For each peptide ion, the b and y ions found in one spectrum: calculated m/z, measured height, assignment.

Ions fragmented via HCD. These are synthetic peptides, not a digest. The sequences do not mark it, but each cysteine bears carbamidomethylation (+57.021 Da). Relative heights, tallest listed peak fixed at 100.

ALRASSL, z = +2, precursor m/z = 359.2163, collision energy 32
132.102 98 <y1>
185.128 12 <b2>
219.134 35 <y2>
341.230 48 <b3>
412.267 18 <b4>
499.299 62 <b5>
533.304 74 <y5>
586.331 100 <b6>
646.388 31 <y6>

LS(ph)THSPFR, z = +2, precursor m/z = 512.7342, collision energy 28
175.119 11 <y1>
281.090 1 <b2>
322.169 59 <y5++>
372.693 20 <y6++>
419.240 57 <y3>
456.192 6 <y7++>
506.272 100 <y4>
643.331 46 <y5>
744.379 8 <y6>

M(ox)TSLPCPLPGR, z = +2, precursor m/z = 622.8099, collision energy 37
175.119 5 <y1>
232.140 2 <y2>
249.090 42 <b2>
329.193 21 <y3>
336.122 7 <b3>
398.710 6 <y7++>
442.277 2 <y4>
539.330 33 <y5>
699.361 9 <y6>
796.413 100 <y7>
909.497 11 <y8>
996.530 18 <y9>
1097.577 3 <y10>

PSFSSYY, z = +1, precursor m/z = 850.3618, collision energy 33
182.081 9 <y1>
185.092 100 <b2>
332.160 54 <b3>
345.145 38 <y2>
419.193 50 <b4>
432.177 6 <y3>
506.225 27 <b5>
519.209 7 <y4>
666.277 2 <y5>
669.288 9 <b6>
753.309 1 <y6>

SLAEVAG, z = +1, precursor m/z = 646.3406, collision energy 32
147.076 9 <y2>
201.123 74 <b2>
246.145 10 <y3>
272.160 80 <b3>
375.187 3 <y4>
401.203 100 <b4>
446.225 1 <y5>
500.271 19 <b5>
571.309 3 <b6>

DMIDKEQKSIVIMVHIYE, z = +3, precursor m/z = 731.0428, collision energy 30
148.060 50 <y1>
247.075 44 <b2>
311.124 44 <y2>
360.159 12 <b3>
538.258 25 <b9++>
561.267 25 <y4>
594.800 12 <b10++>
644.334 19 <b11++>
660.335 19 <y5>
730.403 100 <y12++>
732.323 12 <b6>
766.397 25 <b13++>
791.376 19 <y6>
815.931 19 <b14++>
860.382 19 <b7>
884.460 38 <b15++>
904.460 31 <y7>
916.485 12 <y15++>
941.002 12 <b16++>
973.027 12 <y16++>
988.477 12 <b8>
1003.528 25 <y8>

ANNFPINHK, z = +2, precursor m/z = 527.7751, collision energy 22
147.113 4 <y1>
186.087 22 <b2>
284.172 6 <y2>
300.130 26 <b3>
398.215 7 <y3>
435.235 22 <y7++>
447.199 24 <b4>
492.257 17 <y8++>
511.299 2 <y4>
608.352 100 <y5>
657.336 1 <b6>
755.420 25 <y6>
771.378 1 <b7>
869.463 22 <y7>
908.437 4 <b8>

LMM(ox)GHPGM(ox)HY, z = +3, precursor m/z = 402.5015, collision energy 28
182.081 14 <y1>
245.132 9 <b2>
293.627 3 <b5++>
310.628 23 <y5++>
319.140 17 <y2>
379.158 11 <y6++>
392.167 2 <b3>
407.669 12 <y7++>
449.189 76 <b4>
466.175 4 <y3>
481.186 69 <y8++>
512.712 1 <b9++>
523.197 9 <y4>
546.707 100 <y9++>
586.248 5 <b5>
620.250 83 <y5>
757.309 4 <y6>
814.330 18 <y7>
887.357 1 <b8>
961.365 2 <y8>

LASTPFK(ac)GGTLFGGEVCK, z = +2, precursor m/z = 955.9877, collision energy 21
147.113 2 <y1>
185.128 4 <b2>
272.160 2 <b3>
307.143 7 <y2>
373.208 6 <b4>
406.212 5 <y3>
592.276 2 <y5>
617.329 3 <b6>
649.297 11 <y6>
769.887 100 <y14++>
787.435 7 <b7>
796.366 10 <y7>
820.411 26 <y15++>
844.456 1 <b8>
863.927 21 <y16++>
899.446 4 <y17++>
909.450 5 <y8>
1010.498 3 <y9>
1067.519 8 <y10>
1115.609 4 <b11>
1124.541 33 <y11>
1262.678 4 <b12>
1294.646 7 <y12>
1319.699 1 <b13>
1441.714 4 <y13>
1538.767 33 <y14>